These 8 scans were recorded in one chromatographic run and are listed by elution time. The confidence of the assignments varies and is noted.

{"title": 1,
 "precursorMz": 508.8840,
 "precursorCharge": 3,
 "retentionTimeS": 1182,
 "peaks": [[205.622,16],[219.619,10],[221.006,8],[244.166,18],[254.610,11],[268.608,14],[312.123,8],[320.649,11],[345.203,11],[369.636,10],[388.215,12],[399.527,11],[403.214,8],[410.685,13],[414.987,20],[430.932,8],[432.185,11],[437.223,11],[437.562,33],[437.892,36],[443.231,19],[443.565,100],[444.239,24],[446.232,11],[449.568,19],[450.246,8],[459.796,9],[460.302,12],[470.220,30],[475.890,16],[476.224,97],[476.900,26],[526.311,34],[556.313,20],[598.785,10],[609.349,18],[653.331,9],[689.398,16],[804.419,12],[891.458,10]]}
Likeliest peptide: S[+79.9663]R[+6.0201]S[+79.9663]HSDNDR[+6.0201]FK[+4.0251]
How sure: moderate, 65%
Assigned peaks: 476.22: p-H3PO4^3+, 689.40: y5, 268.61: b4-H3PO4^2+, 804.42: y6, 437.22: y7-H2O^2+, 345.20: y5^2+, 446.23: y7^2+, 891.46: y7, 369.64: b6-H3PO4^2+, 312.12: b5-H3PO4^2+

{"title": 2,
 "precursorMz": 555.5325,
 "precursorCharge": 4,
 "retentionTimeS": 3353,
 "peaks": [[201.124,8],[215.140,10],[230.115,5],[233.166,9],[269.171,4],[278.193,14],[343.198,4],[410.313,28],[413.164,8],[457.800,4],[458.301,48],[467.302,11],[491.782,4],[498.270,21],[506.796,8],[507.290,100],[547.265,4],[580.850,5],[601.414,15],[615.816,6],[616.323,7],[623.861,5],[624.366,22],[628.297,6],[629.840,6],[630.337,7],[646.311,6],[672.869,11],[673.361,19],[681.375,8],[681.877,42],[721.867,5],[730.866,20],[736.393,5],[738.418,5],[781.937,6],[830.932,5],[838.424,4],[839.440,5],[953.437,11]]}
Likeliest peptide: TLQTDSIDSFETQR[+6.0201]T[+79.9663]PR[+6.0201]K[+4.0251]
How sure: high, 90%
Other contenders: TLQTDSIDSFET[+79.9663]QR[+6.0201]TPR[+6.0201]K[+4.0251], very low, 10%
The doubt is over which residue is modified.
Calculated monoisotopic mass: 2218.0972 Da; Intensity explained: 39%; Cleavages seen: 9 of 17; Source protein: Retinoblastoma-associated protein (RB1, P06400)
Assigned peaks under the best match: 681.88: y11-H3PO4^2+, 410.31: y3, 624.37: y10-H3PO4^2+, 730.87: y11^2+, 673.36: y10^2+, 215.14: b2, 630.34: y9^2+ iso1, 646.31: b6, 781.94: y13-H3PO4^2+, 628.30: b6-H2O, 629.84: y9^2+, 738.42: y12-H3PO4^2+, 580.85: y9-H3PO4^2+, 839.44: y14-H3PO4^2+, 830.93: y13^2+, 721.87: y11-H2O^2+, 491.78: y7^2+, 343.20: b3

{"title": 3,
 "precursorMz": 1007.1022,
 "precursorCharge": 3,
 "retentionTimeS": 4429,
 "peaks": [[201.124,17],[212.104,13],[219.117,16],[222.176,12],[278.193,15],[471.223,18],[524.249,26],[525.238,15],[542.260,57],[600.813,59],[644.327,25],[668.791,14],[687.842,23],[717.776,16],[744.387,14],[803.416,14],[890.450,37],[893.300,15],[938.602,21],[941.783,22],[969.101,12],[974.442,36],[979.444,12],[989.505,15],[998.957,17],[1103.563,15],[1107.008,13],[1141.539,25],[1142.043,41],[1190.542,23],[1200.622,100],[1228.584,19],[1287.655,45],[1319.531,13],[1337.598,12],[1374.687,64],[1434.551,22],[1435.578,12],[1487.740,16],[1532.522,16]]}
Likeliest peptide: TPTGNAPSS[+79.9663]ES[+79.9663]DIDISSPNVSHDESIAK[+4.0251]
How sure: very low, 35%
Other contenders: TPTGNAPS[+79.9663]S[+79.9663]ESDIDISSPNVSHDESIAK[+4.0251], very low, 30%; TPTGNAPS[+79.9663]SES[+79.9663]DIDISSPNVSHDESIAK[+4.0251], very low, 25%
The doubt is over which residue is modified.
Source protein: Histone acetyltransferase KAT7 (KAT7, O95251)
Assigned peaks under the best match: 1200.62: y11, 1374.69: y13, 600.81: y11^2+, 542.26: b6, 1287.66: y12, 890.45: y8, 974.44: p-H3PO4^3+, 524.25: b6-H2O, 644.33: y12^2+, 1190.54: y22-H3PO4^2+, 687.84: y13^2+, 1434.55: b14-H3PO4, 471.22: b5, 201.12: IS internal, 1487.74: y14, 1532.52: b14, 525.24: b6-NH3, 989.51: y9, 1103.56: y10, 744.39: y14^2+, 803.42: y7, 212.10: PN internal, 1319.53: b13-H3PO4, 222.18: y2

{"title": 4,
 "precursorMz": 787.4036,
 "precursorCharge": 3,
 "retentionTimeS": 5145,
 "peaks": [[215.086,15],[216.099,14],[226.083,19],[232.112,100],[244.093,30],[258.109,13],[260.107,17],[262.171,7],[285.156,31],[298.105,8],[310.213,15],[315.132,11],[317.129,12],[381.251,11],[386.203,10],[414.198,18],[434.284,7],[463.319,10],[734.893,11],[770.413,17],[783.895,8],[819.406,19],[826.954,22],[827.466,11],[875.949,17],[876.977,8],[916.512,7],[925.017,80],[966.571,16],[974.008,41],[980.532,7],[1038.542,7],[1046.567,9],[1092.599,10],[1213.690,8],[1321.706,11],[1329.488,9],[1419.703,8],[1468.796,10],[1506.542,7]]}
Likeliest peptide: VANEPVLAFTQGS[+79.9663]PER[+6.0201]DALQK[+4.0251]
How sure: high, 95%
Calculated monoisotopic mass: 2359.1818 Da; Intensity explained: 67%; Cleavages seen: 8 of 20; Source protein: Delta-1-pyrroline-5-carboxylate dehydrogenase, mitochondrial (ALDH4A1, P30038)
Assigned peaks: 925.02: y17-H3PO4^2+, 974.01: y17^2+, 285.16: b3, 244.09: NE internal, 826.95: y15-H3PO4^2+, 226.08: NE-H2O internal, 819.41: y14^2+, 414.20: b4, 770.41: y14-H3PO4^2+, 875.95: y15^2+, 966.57: y8, 310.21: PVL internal, 216.10: NE-CO internal, 734.89: y13-H3PO4^2+, 381.25: PVLA internal, 315.13: ANE internal, 1321.71: y12-H3PO4, 463.32: y4, 1092.60: y10-H3PO4, 386.20: a4, 1468.80: y13-H3PO4, 1046.57: y19-H3PO4^2+, 1419.70: y12, 783.90: y13^2+, 1038.54: y18^2+, 262.17: y2-NH3

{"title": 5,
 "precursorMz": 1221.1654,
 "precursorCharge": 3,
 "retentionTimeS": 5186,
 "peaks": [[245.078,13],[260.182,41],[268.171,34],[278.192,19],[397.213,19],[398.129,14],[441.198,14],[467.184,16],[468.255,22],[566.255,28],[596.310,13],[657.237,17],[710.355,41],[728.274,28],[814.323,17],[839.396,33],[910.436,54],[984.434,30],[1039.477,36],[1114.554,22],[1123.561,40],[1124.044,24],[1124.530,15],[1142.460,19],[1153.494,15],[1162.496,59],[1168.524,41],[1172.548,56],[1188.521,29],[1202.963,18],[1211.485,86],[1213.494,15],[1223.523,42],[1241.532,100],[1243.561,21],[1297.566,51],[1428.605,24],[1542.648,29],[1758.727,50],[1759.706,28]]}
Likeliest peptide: QEPEVNGGSGDAVPS[+79.9663]GNEVSENMEEEAENQAESR[+6.0201]
How sure: high, 85%
Other contenders: QEPEVNGGSGDAVPSGNEVS[+79.9663]ENMEEEAENQAESR[+6.0201], very low, 5%
The doubt is over which residue is modified.
Calculated monoisotopic mass: 3660.4738 Da; Intensity explained: 57%; Cleavages seen: 14 of 33; Source protein: Nuclear autoantigenic sperm protein (NASP, P49321)
Assigned peaks under the best match: 1211.49: y21^2+, 1162.50: y21-H3PO4^2+, 910.44: y8, 1297.57: y11, 1758.73: y15, 1223.52: b13-NH3, 710.36: y6, 1168.52: y10, 1039.48: y9, 268.17: y2, 839.40: y7, 1542.65: y13, 1188.52: p-H3PO4^3+, 566.26: b5-NH3, 1428.61: y12, 468.26: y4, 397.21: y3, 1202.96: y21-NH3^2+, 467.18: b4-NH3, 596.31: y5

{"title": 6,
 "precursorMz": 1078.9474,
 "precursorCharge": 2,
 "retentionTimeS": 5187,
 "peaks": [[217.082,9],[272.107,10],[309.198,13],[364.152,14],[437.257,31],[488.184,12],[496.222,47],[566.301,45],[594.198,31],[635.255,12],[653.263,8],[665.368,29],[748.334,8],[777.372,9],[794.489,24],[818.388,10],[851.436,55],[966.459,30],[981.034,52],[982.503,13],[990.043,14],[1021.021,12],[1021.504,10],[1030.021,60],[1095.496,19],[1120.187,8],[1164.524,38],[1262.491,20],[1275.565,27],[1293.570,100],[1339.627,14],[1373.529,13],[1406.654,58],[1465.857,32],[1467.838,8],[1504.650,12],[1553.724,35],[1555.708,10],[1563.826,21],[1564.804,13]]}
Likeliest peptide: ASMSEFLES[+79.9663]EDGEVEQQR[+6.0201]
How sure: very high, 99%
Calculated monoisotopic mass: 2155.8712 Da; Intensity explained: 59%; Cleavages seen: 9 of 17; Source protein: Polycomb protein SUZ12 (SUZ12, Q15022)
Assigned peaks: 1293.57: y11-H3PO4, 1406.65: y12-H3PO4, 851.44: y7, 566.30: y4, 1164.52: y10-H3PO4, 1553.72: y13-H3PO4, 437.26: y3, 966.46: y8, 665.37: y5, 1262.49: y10, 1095.50: y9, 364.15: SEF internal, 1373.53: y11-H2O, 309.20: y2, 488.18: b5-H2O, 635.26: b6-H2O, 1504.65: y12, 272.11: b3-H2O, 777.37: y6-NH3, 217.08: SE internal, 748.33: b7-H2O, 653.26: b6

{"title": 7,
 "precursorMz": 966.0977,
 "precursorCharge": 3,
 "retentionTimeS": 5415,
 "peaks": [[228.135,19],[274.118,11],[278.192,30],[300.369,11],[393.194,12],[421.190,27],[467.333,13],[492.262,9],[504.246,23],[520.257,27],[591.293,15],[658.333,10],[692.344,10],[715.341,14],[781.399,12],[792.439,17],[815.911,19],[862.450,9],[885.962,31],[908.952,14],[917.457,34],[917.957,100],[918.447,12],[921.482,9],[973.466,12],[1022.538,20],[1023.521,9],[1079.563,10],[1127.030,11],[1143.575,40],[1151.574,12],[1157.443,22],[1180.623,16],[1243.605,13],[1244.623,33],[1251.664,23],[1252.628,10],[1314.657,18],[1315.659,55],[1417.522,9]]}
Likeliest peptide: VQPPPET[+79.9663]PAEEEMETETEAEALQEK[+4.0251]
How sure: high, 90%
Calculated monoisotopic mass: 2895.2559 Da; Intensity explained: 11%; Cleavages seen: 6 of 24; Source protein: Proline-, glutamic acid- and leucine-rich protein 1 (PELP1, Q8IZL8)
Assigned peaks: 1022.54: y9, 228.14: b2, 792.44: y7, 1151.57: y10, 1252.63: y11, 921.48: y8

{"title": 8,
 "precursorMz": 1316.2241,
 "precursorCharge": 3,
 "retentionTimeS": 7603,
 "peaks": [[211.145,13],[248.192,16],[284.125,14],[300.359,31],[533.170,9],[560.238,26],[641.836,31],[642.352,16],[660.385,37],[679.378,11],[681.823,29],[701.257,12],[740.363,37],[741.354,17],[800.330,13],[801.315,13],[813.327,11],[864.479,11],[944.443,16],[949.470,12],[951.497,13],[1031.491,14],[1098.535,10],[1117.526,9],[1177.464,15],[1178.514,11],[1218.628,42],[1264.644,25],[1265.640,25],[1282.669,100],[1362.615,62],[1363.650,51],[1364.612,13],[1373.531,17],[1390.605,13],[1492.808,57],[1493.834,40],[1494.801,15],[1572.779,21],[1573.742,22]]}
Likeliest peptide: VC[+57.0215]EENS[+79.9663]VS[+79.9663]PIGC[+57.0215]NSSDPADFEPIPSFSGFPLDSPK[+4.0251]
How sure: low, 50%
Other contenders: VC[+57.0215]EENSVS[+79.9663]PIGC[+57.0215]NSS[+79.9663]DPADFEPIPSFSGFPLDSPK[+4.0251], very low, 15%; VC[+57.0215]EENSVS[+79.9663]PIGC[+57.0215]NS[+79.9663]SDPADFEPIPSFSGFPLDSPK[+4.0251], very low, 10%; VC[+57.0215]EENS[+79.9663]VSPIGC[+57.0215]NSS[+79.9663]DPADFEPIPSFSGFPLDSPK[+4.0251], very low, 5%
The doubt is over which residue is modified.
Assigned peaks under the best match: 1282.67: y12, 1492.81: y14, 660.39: y6, 641.84: y12^2+, 560.24: PADFE internal, 1265.64: y12-NH3, 1264.64: y12-H2O, 248.19: y2, 1177.46: b10-H3PO4, 284.13: DPA internal, 951.50: y9, 800.33: b7-H3PO4, 701.26: b6-H3PO4, 864.48: y8, 533.17: C[+57.0215]EEN internal

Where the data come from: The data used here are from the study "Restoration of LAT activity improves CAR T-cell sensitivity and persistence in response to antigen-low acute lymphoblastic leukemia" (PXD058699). The sample material stems from Homo sapiens. Proteolysis: trypsin. The mass spectrometer used was Q Exactive HF-X, with HCD as the fragmentation method.